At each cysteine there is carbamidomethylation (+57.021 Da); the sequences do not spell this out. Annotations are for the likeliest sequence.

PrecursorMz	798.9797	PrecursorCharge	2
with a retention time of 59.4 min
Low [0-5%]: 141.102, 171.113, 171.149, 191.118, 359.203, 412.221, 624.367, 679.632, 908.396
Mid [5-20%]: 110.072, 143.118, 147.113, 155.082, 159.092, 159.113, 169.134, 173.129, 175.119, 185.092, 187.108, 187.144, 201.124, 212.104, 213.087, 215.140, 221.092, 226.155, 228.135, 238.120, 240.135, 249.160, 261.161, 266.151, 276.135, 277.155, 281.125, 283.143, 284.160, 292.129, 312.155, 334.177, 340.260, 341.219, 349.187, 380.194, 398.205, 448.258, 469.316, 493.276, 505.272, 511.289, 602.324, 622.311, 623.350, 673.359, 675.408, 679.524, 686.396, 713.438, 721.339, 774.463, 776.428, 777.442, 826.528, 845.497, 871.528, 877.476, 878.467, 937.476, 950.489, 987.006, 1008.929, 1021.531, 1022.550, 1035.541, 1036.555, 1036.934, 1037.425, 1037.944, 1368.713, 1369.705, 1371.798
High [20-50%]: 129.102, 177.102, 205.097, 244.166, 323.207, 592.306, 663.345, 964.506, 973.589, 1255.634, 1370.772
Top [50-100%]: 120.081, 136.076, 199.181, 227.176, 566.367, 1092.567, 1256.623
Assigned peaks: y1 +K 147.113, y2 +P 244.166, y4 +PK 469.316, y5 +P 566.367, y6 +F 713.438, y7 +I 826.528, y8 +F 973.589, y13 1370.772, b2 +LL 227.176, b4 +GG 341.219, b7 +PSV 624.367, y1-18 129.102, y2-18 226.155, b4-18 323.207, a2 199.181, internal-GGP 212.104, internal-LGG 228.135, internal-PSV-18 266.151, internal-PSV 284.160, internal-SVF 334.177, immonium F 120.081
Sequence: LLGGPSVFIFPPKPK (60%); LLGGPSVFLFPPKPK (25%); ILGGPSVFIFPPKPK (15%)
Leucine and isoleucine cannot be told apart here.

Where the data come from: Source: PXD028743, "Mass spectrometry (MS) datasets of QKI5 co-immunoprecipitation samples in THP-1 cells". Sample source (organism): Homo sapiens. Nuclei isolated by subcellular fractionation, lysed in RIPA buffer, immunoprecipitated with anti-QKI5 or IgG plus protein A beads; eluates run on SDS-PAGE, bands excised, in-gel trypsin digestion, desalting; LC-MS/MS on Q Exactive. Sample details: strain: THP-1; material: nuclear lysate; treatment: anti-QKI5 immunoprecipitation. Proteins were cut into peptides with trypsin. Spectra were recorded on Q Exactive using HCD fragmentation.